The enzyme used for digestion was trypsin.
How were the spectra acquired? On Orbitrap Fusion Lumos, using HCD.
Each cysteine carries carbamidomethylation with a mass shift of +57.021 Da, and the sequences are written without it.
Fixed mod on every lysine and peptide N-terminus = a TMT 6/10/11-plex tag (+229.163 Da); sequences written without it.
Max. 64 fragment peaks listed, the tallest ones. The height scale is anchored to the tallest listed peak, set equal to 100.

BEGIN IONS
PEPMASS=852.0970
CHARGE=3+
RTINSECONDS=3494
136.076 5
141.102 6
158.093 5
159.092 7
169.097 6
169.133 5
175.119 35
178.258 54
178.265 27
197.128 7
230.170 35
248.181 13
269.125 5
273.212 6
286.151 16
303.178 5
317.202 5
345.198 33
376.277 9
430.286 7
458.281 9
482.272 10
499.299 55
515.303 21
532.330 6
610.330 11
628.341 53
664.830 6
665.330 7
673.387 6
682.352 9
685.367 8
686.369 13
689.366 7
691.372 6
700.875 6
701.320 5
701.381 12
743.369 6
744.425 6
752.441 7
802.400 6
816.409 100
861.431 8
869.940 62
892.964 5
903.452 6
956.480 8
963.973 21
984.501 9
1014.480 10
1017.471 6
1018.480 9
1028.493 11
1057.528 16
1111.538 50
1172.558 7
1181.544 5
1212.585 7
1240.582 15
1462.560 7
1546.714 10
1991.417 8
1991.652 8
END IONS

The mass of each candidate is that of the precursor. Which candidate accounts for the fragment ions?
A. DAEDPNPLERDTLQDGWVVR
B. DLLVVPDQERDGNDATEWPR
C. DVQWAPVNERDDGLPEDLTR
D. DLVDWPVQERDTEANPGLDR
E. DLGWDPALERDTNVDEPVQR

Select E (DLGWDPALERDTNVDEPVQR). The b and y ion matches total 2 for A, 4 for B, 2 for C, 3 for D and 18 for E.

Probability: 0.99
Peak annotations: y1 at 175.12, y2 at 303.18, y4 at 499.30, y5 at 628.34, y6 at 743.37, y8 at 956.48, y9 at 1057.53, y10 at 1172.56, y11++ at 664.83, y15++ at 869.94, b1 at 345.20, b2 at 458.28, b3 at 515.30, b4 at 701.38, b5 at 816.41, b7 at 984.50, b15++ at 963.97, b16++ at 1028.49, y1-NH3 at 158.09, y2-NH3 at 286.15, y4-NH3 at 482.27, y5-H2O at 610.33, y15-NH3++ at 861.43, a1 at 317.20, a2 at 430.29, a4 at 673.39, internal-PA-CO at 141.10, internal-PA at 169.10, internal-PV-CO at 169.13, internal-PV at 197.13, internal-PALERD at 682.35, W immonium at 159.09, cleaved tag at 230.17, y11++ M+1 at 665.33